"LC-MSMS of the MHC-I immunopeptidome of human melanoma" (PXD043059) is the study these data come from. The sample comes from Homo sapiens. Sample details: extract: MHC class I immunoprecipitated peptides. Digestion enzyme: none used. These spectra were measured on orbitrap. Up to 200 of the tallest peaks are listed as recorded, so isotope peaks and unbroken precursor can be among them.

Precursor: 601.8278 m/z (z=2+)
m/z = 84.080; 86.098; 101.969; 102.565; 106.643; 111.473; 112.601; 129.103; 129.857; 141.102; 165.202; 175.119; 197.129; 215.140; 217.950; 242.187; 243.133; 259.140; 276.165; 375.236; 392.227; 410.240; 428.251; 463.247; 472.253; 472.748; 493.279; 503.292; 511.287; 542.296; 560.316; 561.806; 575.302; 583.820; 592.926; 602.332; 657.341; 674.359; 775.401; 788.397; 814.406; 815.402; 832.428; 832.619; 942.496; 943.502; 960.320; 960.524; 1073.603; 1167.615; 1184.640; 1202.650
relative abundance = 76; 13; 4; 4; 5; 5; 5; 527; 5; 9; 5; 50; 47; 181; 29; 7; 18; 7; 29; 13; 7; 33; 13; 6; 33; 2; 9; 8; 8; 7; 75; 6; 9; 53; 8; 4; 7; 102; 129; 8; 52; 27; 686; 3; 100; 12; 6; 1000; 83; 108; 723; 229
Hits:
1. EIKGTNGQVTR (confidence 0.99)
Mods: none; Bonds covered: 10 of 10; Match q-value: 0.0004; Source protein: Polyadenylate-binding protein-interacting protein 1 (PAIP1, Q9H074); Neutral mass: 1201.641 Da
Fragment matches:
K-17 immonium 84.080
L/I immonium 86.098
y_1 175.119
a_2 215.140
internal IK 242.187
b_2 243.133
y_2-17 259.140
y_2 276.165
y_3 375.236
b_4-18 410.240
b_4 428.251
y_9-17^2 472.253
y_4 503.292
b_5-18 511.287
y_5 560.316
y_6 674.359
y_7 775.401
y_8 832.428
y_9 960.524
y_10 1073.603
parent 1202.650